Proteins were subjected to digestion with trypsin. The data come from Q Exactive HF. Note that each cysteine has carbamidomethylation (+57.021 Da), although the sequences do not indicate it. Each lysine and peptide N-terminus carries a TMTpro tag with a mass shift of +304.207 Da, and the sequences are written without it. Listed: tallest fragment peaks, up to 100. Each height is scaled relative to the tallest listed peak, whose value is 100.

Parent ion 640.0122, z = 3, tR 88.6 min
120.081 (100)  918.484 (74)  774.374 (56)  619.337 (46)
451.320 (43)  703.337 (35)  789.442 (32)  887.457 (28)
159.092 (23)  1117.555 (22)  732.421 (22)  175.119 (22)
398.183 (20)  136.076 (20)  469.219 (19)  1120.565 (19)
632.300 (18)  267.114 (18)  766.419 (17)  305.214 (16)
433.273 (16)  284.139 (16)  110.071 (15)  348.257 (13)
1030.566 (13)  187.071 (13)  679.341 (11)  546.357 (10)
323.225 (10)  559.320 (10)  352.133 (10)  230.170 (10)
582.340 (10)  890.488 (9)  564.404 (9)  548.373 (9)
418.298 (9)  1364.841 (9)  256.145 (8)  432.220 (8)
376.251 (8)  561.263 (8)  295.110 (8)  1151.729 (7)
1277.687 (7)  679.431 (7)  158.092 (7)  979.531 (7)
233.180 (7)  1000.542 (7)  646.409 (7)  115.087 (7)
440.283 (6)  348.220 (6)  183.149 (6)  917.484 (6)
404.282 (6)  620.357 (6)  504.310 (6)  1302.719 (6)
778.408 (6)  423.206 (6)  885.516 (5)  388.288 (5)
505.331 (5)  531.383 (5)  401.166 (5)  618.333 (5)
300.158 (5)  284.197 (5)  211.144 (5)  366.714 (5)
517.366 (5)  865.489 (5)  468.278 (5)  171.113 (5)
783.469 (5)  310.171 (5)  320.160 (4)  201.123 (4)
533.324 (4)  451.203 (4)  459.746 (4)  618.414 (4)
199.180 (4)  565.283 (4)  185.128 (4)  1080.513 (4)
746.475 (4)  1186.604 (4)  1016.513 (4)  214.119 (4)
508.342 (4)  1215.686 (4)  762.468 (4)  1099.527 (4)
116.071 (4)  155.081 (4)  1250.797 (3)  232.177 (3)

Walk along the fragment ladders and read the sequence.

Neutral mass 1917.015 Da (precursor m/z 640.0122, 3+).

Beginning at water plus a proton (19.018), read the y ions from the C-terminus:
y1 175.119: +156.101 = R
y3 432.220: +257.101 = possibly A + W, or C(+57.02) + P, or E + Q (order not shown)
y4 561.263: +129.043 = E
y5 632.300: +71.037 = A
y6 703.337: +71.037 = A
y7 774.374: +71.037 = A
y8 887.457: +113.083 = L/I
y9 1000.542: +113.085 = L/I
y(n) 1186.604: +186.062 = possibly W, or A + D, or E + G (order not shown)
Taking the last y ion from MH+ leaves 731.42 = unidentified residues

From a start of one proton (1.007), the b ions read from the N-terminal end:
b1 376.251: +375.244 = A with the terminal +304.21
b2 504.310: +128.059 = Q
b3 619.337: +115.027 = D
b4 732.421: +113.084 = L/I
b5 789.442: +57.021 = G
b6 918.484: +129.042 = E
b(n) 1215.686: +297.202 = unidentified residues

The steps fix AQDLGELLAAAE[257.101]R, where a mass stands for residues that they leave open. Leu and Ile weigh the same, so both are written L.

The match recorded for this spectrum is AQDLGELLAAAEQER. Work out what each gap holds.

257.101 Da is QE, whose residues add up to 257.101.
Peptide mass: 1917.013 Da (calculated).

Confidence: very high
Fragment ions: y1-NH3 = 158.092, y1 = 175.119, internal AAA = 214.119, whole tag = 305.214, a1 = 348.257, b1 = 376.251, y3 = 432.220, b2 = 504.310, y4 = 561.263, b3 = 619.337, y5 = 632.300, y6 = 703.337, b4 = 732.421, y7 = 774.374, b5 = 789.442, y8 = 887.457, a6 = 890.488, b6 = 918.484, y9 = 1000.542, y11 = 1186.604, b9 = 1215.686